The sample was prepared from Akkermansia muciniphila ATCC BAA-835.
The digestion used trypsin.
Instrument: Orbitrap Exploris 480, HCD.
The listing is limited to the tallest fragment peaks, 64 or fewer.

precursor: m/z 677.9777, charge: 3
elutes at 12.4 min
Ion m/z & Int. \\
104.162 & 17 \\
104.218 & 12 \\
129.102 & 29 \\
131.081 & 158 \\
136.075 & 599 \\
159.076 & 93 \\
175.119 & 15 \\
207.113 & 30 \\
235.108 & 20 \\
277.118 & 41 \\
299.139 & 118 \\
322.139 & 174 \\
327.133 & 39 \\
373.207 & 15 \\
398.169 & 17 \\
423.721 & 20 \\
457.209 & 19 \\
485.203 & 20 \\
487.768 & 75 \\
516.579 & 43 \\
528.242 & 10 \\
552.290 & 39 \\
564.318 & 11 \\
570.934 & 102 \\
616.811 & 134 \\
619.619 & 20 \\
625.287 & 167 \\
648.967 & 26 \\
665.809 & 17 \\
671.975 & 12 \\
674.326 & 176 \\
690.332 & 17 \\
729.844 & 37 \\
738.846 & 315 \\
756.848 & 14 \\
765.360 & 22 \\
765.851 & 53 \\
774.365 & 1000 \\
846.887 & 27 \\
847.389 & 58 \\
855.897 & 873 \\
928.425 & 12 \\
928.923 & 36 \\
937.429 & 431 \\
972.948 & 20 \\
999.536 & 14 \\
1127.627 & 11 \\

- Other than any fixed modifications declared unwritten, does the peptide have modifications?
  No, nothing to report.

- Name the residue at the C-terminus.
  Residue: arginine (R).

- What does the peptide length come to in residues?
  Number of residues: 17.

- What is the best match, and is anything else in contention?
  SAYYAEDEEKRQQMAGR (99%)

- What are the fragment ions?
  774.365 is y13 2+ | 855.897 is y14 2+ | 136.075 is imm(Y) | 937.429 is y15 2+ | 738.846 is y12 2+ | 674.326 is y11 2+ | 322.139 is b3 | 625.287 is y15 3+ | 131.081 is a2 | 616.811 is y10 2+ | 299.139 is internal-YY-CO | 570.934 is y14 3+ | 159.076 is b2 | 487.768 is y8 2+ | 847.389 is y14-NH3 2+ | 765.851 is y13-NH3 2+ | 552.290 is y9 2+ | 327.133 is internal-YY | 729.844 is y12-H2O 2+ | 928.923 is y15-NH3 2+ | 207.113 is internal-AY-CO | 846.887 is y14-H2O 2+ | 648.967 is y16 3+ | 765.360 is y13-H2O 2+ | 423.721 is y7 2+ | 235.108 is internal-AY | 972.948 is y16 2+ | 485.203 is b4 | 457.209 is a4 | 665.809 is y11-NH3 2+ | 398.169 is internal-AYY | 690.332 is y6 | 175.119 is y1 | 928.425 is y15-H2O 2+ | 671.975 is p-H2O 3+